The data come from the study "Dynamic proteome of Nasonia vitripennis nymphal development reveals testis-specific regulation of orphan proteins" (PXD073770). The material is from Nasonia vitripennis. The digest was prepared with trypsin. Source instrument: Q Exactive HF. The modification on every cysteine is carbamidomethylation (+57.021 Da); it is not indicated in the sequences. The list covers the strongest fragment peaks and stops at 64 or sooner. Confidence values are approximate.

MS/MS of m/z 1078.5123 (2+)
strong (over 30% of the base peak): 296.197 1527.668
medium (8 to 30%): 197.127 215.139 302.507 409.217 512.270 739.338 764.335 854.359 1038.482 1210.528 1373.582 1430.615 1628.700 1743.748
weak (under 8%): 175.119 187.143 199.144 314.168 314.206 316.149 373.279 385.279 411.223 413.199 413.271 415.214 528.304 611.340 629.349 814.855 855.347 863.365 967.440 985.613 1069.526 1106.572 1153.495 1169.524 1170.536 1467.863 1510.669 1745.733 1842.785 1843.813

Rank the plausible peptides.
LTVVDTPGYGDAIDNTDSFR (0.99)

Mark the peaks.
- y(1), 175.119
- y(3), 409.217
- y(6), 739.338
- y(7), 854.359
- y(8), 967.440
- y(9), 1038.482
- y(10), 1153.495
- y(11), 1210.528
- y(12), 1373.582
- y(13), 1430.615
- y(14), 1527.668
- y(14)++, 764.335
- y(15), 1628.700
- y(15)++, 814.855
- y(16), 1743.748
- y(17), 1842.785
- b(2), 215.139
- b(3), 314.206
- b(4), 413.271
- b(5), 528.304
- b(6), 629.349
- y(16)-H2O++, 863.365
- b(2)-H2O, 197.127
- b(3)-H2O, 296.197
- b(6)-H2O, 611.340
- a(2), 187.143
- a(4), 385.279
- int(VV), 199.144
- int(VVD), 314.168
- int(VDT), 316.149
- int(VDTP), 413.199
- int(TVVD), 415.214

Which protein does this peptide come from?
Septin (100114230, A0A7M7M2C1), residues 103 to 122.

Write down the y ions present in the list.
y1, y3, y6, y7, y8, y9, y10, y11, y12, y13, y14, y15, y16 and y17.

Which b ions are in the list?
b2, b3, b4, b5 and b6.

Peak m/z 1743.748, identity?
The ion at m/z 1743.748 is y(16), corresponding to the last 16 residues (DTPGYGDAIDNTDSFR), charge 1+.